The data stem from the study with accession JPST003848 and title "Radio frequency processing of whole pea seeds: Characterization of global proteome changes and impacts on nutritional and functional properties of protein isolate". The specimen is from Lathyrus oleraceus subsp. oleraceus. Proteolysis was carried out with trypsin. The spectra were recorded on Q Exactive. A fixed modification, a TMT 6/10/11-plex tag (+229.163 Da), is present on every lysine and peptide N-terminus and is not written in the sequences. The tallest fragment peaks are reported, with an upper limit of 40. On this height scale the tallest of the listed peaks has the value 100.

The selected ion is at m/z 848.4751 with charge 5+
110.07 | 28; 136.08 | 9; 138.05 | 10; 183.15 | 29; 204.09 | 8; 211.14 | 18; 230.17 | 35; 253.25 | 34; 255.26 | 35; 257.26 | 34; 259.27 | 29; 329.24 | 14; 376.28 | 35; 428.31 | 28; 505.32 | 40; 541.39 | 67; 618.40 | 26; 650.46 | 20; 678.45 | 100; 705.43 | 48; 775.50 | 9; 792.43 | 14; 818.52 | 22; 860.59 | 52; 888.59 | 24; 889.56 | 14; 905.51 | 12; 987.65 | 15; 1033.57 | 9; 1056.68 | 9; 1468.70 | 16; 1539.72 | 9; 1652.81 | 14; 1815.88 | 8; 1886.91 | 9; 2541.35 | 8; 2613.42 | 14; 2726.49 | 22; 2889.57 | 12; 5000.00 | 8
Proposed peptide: VVLHPIVSPPSEFDHEKGDALYAM[Oxidation]ELALSLEK (high, 90%)
Calculated monoisotopic mass: 4237.2953 Da; Precursor error: +10.3 ppm; Share of listed intensity explained: 73%; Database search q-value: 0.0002; Protein match: Ferritin (KIW84_076769, A0A9D4W0Q4); Position in protein: 153-184; Species: Pisum sativum; Measured neutral mass: 4237.339 Da; Order not shown by the fragments: S8-A20, A23-L26
Fragment assignments:
678.45 → b4
541.39 → b3
860.59 → a6
705.43 → y4
505.32 → y2
376.28 → y1
230.17 → cleaved tag
183.15 → int(PI-CO)
110.07 → immonium H
428.31 → b2
618.40 → y3
888.59 → b6
818.52 → y5
2726.49 → b21
650.46 → a4
211.14 → int(PI)
987.65 → b7
2613.42 → b20
329.24 → b1
889.56 → y6
2889.57 → b22
775.50 → b5
1056.68 → b8-H2O
136.08 → immonium Y